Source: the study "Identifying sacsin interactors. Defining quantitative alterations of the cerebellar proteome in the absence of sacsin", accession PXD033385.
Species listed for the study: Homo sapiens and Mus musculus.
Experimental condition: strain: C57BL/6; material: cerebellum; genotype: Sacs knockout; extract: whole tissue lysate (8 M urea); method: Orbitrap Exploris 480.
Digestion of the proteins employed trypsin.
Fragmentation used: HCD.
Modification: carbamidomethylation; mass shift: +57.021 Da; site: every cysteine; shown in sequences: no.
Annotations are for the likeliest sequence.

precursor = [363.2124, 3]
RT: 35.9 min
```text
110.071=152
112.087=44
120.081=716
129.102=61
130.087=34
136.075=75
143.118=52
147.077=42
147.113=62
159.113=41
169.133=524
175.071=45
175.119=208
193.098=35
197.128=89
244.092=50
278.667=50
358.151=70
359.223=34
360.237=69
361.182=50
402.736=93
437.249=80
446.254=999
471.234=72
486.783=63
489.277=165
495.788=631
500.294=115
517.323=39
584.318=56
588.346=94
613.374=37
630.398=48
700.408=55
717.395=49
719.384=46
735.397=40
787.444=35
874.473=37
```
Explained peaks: 112.087 = R-NH3 immonium; 147.077 = internal SS-CO; 169.133 = a_2; 175.071 = internal SS; 175.119 = y_1; 197.128 = b_2; 359.223 = y_6(2+); 402.736 = y_7(2+); 437.249 = y_8-H2O(2+); 446.254 = y_8(2+); 486.783 = y_9-H2O(2+); 495.788 = y_9(2+); 500.294 = y_4-NH3; 517.323 = y_4; 613.374 = y_5-NH3; 630.398 = y_5; 700.408 = y_6-NH3; 787.444 = y_7-NH3; 874.473 = y_8-NH3
Suggested sequence: PVSSSLSVRR (prob. 0.99)
PTMs: none; Elemental formula: C45H82N16O15; Monoisotopic mass: 1086.6146 Da; Mass error: +0.7 ppm; Share of listed intensity explained: 61%; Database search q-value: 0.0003; Observed mass: 1086.615 Da; Specificity: one end was not made by the enzyme